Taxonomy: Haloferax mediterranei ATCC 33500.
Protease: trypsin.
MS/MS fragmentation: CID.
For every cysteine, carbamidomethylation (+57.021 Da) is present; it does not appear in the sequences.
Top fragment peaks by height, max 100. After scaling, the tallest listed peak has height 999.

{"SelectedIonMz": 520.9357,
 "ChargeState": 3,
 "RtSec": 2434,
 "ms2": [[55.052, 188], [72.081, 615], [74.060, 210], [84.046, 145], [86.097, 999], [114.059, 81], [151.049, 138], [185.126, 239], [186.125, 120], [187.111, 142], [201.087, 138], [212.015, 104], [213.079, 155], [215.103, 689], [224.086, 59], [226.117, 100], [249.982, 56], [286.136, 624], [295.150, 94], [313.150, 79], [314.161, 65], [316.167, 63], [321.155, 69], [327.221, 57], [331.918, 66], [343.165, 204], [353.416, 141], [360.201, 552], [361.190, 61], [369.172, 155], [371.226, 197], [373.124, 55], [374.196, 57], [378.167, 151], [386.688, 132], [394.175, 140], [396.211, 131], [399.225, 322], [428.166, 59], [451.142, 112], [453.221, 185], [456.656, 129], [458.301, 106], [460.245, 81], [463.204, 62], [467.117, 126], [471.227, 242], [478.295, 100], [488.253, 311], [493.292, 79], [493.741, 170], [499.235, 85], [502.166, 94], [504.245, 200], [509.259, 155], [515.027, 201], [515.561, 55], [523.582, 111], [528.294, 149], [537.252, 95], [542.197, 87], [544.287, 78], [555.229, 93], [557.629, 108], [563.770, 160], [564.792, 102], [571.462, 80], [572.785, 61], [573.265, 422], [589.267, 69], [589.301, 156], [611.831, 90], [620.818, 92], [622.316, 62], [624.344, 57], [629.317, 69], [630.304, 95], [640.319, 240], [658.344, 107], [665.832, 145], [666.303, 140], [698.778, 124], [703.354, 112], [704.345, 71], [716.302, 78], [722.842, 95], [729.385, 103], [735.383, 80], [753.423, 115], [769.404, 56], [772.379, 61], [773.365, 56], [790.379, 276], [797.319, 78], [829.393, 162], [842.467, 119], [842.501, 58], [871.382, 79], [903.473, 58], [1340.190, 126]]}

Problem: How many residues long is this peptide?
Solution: It contains 15 residues.

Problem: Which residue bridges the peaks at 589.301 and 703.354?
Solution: The spacing comes out at 114.053. That corresponds to asparagine (N), residue mass 114.043.

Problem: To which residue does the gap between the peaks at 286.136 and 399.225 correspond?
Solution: With a residue mass of 113.084, leucine or isoleucine (L/I) matches the gap of 113.089.

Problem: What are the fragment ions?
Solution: {"360.201": "y3 +ANR", "488.253": "y4 +Q", "589.301": "y5 +T", "703.354": "y6 +N", "790.379": "y7 +S", "903.473": "y8 +L", "215.103": "b2 +VD", "286.136": "b3 +A", "399.225": "b4 +I", "658.344": "b7 +GTT", "471.227": "y4-NH3", "772.379": "y7-H2O", "773.365": "y7-NH3", "386.688": "y7-H2O++", "544.287": "y10-H2O++", "572.785": "y11-H2O++", "722.842": "y14-NH3++", "640.319": "b7-H2O", "753.423": "b8-H2O", "187.111": "a2", "72.081": "Imm-V", "74.060": "Imm-T", "86.097": "Imm-L/I"}

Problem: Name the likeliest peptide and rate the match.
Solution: VDAIGTTLSNTQANR
How sure: secure, 99%

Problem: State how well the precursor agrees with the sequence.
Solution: Calculated m/z: 520.9374; error: -3.2 ppm.